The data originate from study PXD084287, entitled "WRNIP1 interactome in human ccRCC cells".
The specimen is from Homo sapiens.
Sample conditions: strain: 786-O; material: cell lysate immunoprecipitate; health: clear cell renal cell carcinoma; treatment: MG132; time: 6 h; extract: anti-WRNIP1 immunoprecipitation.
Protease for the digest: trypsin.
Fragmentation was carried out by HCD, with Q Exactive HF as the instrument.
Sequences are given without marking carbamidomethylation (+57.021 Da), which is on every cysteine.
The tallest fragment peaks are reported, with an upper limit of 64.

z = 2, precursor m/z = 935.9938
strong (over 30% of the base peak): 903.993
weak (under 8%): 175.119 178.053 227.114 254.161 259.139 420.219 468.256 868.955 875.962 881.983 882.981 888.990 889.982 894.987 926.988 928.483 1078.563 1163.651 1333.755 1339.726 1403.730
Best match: (-17.03)-QISRPSAAGINLM(+15.99)IGSTR (60%); or none of these (40%)
Precursor neutral mass: 1869.973 Da
Fragment annotation:
- y1, 175.119
- y2-NH3, 259.139
- y4, 420.219
- b4, 468.256
- precursor-CH4SO 2+, 903.993
- precursor-H2O 2+, 926.988
- b11, 1078.563
- y14-CH4SO, 1339.726
- y14, 1403.730